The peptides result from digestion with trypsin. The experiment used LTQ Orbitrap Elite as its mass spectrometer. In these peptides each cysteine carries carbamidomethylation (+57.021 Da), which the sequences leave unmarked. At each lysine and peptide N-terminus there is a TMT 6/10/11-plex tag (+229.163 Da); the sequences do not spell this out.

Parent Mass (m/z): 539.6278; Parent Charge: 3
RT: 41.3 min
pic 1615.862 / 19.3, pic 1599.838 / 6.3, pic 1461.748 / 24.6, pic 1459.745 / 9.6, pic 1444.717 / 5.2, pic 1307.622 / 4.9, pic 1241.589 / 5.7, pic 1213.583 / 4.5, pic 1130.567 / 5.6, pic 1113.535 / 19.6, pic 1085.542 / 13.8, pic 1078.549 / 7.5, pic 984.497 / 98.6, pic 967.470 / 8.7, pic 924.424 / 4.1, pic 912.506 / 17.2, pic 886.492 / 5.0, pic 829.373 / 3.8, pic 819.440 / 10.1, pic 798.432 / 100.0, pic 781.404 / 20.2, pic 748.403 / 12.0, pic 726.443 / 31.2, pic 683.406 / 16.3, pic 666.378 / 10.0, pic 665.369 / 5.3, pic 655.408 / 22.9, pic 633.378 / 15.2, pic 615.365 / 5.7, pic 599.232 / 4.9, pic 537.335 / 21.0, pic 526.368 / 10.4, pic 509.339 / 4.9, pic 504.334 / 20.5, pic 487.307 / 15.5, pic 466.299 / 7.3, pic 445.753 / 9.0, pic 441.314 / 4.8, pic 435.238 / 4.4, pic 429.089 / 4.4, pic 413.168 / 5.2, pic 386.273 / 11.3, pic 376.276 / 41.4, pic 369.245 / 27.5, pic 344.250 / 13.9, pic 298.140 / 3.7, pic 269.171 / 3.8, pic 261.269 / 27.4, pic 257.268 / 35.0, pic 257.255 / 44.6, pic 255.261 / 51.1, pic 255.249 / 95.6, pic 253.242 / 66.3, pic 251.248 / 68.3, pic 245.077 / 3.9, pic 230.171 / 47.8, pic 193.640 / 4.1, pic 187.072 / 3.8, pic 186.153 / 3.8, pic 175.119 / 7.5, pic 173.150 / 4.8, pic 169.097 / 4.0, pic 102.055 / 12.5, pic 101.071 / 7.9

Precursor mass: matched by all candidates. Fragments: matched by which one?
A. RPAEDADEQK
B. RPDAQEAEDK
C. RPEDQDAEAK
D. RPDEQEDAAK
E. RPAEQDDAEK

Answer: A (RPAEDADEQK).

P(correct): 99%
Annotation:
y1	376.276
y2	504.334
y3	633.378
y4	748.403
y5	819.440
b1	386.273
b1(2+)	193.640
b4	683.406
b5	798.432
b6(2+)	435.238
b7	984.497
b8	1113.535
b9	1241.589
y2-NH3	487.307
y3-H2O	615.365
y9-H2O	1213.583
b2-NH3	466.299
b3-NH3	537.335
b3-NH3(2+)	269.171
b4-NH3	666.378
b5-NH3	781.404
b7-NH3	967.470
a3	526.368
a4	655.408
a8	1085.542
internal PAE	298.140
internal PAED	413.168
internal PAEDAD	599.232
imm. Q	101.071
imm. E	102.055
cleaved tag	230.171